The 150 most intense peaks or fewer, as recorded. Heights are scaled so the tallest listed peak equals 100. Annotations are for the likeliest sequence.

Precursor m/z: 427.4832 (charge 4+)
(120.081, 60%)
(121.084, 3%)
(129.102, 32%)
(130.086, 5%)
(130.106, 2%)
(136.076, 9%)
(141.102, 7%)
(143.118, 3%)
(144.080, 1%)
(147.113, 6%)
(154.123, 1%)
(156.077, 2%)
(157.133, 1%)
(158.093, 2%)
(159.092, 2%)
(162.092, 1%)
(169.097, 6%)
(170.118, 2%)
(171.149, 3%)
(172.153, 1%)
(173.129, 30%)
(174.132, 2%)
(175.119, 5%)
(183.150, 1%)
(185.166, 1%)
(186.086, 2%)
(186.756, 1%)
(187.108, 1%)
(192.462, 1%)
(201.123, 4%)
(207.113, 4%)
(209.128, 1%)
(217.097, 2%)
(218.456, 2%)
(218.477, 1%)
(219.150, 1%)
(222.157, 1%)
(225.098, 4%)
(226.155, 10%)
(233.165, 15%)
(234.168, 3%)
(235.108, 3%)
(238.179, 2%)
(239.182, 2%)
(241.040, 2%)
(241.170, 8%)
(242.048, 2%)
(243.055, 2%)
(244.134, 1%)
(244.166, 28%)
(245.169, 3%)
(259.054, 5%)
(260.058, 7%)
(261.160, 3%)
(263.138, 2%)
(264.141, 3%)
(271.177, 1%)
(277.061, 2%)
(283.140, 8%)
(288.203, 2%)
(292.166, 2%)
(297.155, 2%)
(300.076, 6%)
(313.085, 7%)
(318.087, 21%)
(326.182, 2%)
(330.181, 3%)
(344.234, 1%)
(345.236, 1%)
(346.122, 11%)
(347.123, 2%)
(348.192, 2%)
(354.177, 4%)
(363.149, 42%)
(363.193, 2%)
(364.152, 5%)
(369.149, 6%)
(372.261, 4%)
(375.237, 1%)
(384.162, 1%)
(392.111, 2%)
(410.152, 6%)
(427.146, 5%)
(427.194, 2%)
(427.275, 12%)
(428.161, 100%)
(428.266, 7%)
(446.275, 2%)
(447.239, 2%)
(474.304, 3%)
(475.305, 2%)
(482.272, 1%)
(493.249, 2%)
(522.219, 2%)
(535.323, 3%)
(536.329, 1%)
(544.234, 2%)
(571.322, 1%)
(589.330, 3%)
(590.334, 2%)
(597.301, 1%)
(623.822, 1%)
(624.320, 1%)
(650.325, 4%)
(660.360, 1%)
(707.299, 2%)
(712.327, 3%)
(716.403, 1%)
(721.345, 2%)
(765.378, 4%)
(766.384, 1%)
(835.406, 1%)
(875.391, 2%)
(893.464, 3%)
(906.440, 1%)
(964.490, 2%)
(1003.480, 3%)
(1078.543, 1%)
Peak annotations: 147.113 = y(1) | 244.166 = y(2) | 372.261 = y(3) | 535.323 = y(4) | 765.378 = y(6) | 893.464 = y(7) | 447.239 = y(7)(2+) | 1078.543 = y(9) | 623.822 = y(11)(2+) | 261.160 = b(2) | 348.192 = b(3) | 129.102 = y(1)-H2O | 130.086 = y(1)-NH3 | 226.155 = y(2)-H2O | 330.181 = b(3)-H2O | 233.165 = a(2) | 283.140 = int. PAN | 354.177 = int. PANA | 482.272 = int. PANAK | 522.219 = int. KDDY | 597.301 = int. PANAKD | 120.081 = imm F | 136.076 = imm Y | 121.084 = imm F+i | 130.106 = y(1)-H2O+i | 234.168 = a(2)+i | 245.169 = y(2)+i | 536.329 = y(4)+i | 624.320 = y(11)(2+)+i | 766.384 = y(6)+i
Hits:
1) LFSLPANAKDDYKPK [firm]
Modifications: none; Formula: C79H123N19O23; Bonds covered: 10 of 14; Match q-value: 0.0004; Precursor neutral mass: 1705.904 Da

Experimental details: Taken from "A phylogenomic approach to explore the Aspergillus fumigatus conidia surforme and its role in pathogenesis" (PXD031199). Recorded for this sample: material: conidial surface peptides (trypsin shaving); medium: potato dextrose agar. Proteolysis was carried out with trypsin. MS instrument: Q Exactive HF.